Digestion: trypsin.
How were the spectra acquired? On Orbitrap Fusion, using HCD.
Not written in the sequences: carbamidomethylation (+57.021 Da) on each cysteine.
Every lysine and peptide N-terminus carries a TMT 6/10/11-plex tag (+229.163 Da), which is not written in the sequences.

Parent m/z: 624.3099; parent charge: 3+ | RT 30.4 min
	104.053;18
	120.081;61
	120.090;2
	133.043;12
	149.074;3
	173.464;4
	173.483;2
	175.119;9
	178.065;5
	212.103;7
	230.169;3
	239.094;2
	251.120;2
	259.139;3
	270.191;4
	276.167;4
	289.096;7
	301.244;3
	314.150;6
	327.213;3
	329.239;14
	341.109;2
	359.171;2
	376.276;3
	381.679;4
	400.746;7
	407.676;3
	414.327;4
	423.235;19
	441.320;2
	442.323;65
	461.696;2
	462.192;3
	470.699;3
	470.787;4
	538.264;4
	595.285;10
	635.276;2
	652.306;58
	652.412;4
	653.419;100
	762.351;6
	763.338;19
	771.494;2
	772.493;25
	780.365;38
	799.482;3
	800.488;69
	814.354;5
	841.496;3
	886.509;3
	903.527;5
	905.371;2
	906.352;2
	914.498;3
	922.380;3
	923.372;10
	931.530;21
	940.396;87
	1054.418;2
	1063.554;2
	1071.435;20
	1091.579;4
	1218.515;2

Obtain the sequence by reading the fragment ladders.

The precursor sits at m/z 624.3099 with charge 3+, so the neutral mass is 1869.908 Da.

From a start of water plus a proton (19.018), the y ions read from the C-terminal end:
y1 175.119: +156.101 = R
y2 276.167: +101.048 = T
y3 423.235: +147.068 = F
y4 538.264: +115.029 = D
y5 595.285: +57.021 = G
y6 652.306: +57.021 = G
y7 780.365: +128.059 = Q
y8 940.396: +160.031 = C(+57.02)
y9 1071.435: +131.039 = M
y10 1218.515: +147.080 = F
Remaining mass between the last y ion and MH+: 652.40 = a gap, not read here

Beginning at a proton (1.007), read the b ions from the N-terminus:
b1 329.239: +328.232 = V with the terminal +229.16
b2 442.323: +113.084 = L/I
b4 653.419: +211.096 = maybe N + P; order not shown
b5 800.488: +147.069 = F
b6 931.530: +131.042 = M

These steps get as far as VL[gap 211.096]FMCQGGDFTR, leaving the gaps open. Mass does not tell L from I, so L stands for either.

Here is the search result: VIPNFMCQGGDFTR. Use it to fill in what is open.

211.096: PN, 211.096 by calculation
The peptide's calculated mass is 1869.907 Da.

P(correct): 0.99
Peak assignments: 653.419 (b4) | 940.396 (y8) | 800.488 (b5) | 442.323 (b2) | 120.081 (imm. F) | 652.306 (y6) | 780.365 (y7) | 772.493 (a5) | 931.530 (b6) | 1071.435 (y9) | 763.338 (y7-NH3) | 423.235 (y3) | 104.053 (imm. M) | 329.239 (b1) | 133.043 (imm. C(cam)) | 595.285 (y5) | 923.372 (y8-NH3) | 175.119 (y1) | 289.096 (int CQ) | 212.103 (int PN) | 762.351 (y7-H2O) | 903.527 (a6) | 276.167 (y2) | 538.264 (y4) | 414.327 (a2) | 381.679 (y7-H2O²⁺) | 230.169 (cleaved tag) | 914.498 (b6-NH3) | 470.699 (y8²⁺) | 301.244 (a1) | 462.192 (y8-NH3²⁺) | 259.139 (y2-NH3) | 922.380 (y8-H2O) | 635.276 (y6-NH3) | 461.696 (y8-H2O²⁺) | 1218.515 (y10) | 1054.418 (y9-NH3) | 359.171 (int PNF)